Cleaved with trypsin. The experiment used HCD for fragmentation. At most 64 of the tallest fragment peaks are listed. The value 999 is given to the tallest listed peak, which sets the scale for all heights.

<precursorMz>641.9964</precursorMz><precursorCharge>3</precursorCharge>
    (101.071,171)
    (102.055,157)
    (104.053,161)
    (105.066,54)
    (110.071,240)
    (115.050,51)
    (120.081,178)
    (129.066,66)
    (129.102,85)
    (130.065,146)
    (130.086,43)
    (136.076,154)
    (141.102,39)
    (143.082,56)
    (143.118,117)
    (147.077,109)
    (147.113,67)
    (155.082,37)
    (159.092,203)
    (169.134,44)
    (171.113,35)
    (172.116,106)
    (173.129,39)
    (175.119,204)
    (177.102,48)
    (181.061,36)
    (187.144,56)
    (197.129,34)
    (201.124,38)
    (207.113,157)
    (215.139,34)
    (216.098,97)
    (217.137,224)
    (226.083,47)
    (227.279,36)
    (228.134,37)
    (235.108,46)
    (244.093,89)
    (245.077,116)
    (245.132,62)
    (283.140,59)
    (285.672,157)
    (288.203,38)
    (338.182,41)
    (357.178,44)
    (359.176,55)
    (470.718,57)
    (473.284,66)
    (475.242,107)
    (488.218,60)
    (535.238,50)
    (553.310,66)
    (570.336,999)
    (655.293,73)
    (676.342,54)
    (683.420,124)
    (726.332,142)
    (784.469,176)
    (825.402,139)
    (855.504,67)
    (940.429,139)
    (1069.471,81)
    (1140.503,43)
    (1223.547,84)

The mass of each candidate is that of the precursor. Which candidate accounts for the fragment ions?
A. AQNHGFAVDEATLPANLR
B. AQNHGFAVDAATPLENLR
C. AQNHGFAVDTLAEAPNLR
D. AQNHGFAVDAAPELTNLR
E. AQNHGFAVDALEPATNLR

Which one? A, AQNHGFAVDEATLPANLR.

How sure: near certain
Assigned peaks: y5+ = 570.336; immonium H = 110.071; y1+ = 175.119; immonium F = 120.081; y7+ = 784.469; immonium Q = 101.071; y5++ = 285.672; immonium E = 102.055; b7+ = 726.332; b8+ = 825.402; b9+ = 940.429; y6+ = 683.420; int. AV-CO = 143.118; int. DE = 245.077; b12-H2O+ = 1223.547; b10+ = 1069.471; b6+ = 655.293; y8+ = 855.504; y5-NH3+ = 553.310; y4+ = 473.284; int. PAN = 283.140; b9++ = 470.718; int. TL-CO = 187.144; b10++ = 535.238; b11+ = 1140.503; y2+ = 288.203; int. NL = 228.134; int. AV = 171.113; int. TL = 215.139; int. TL-H2O = 197.129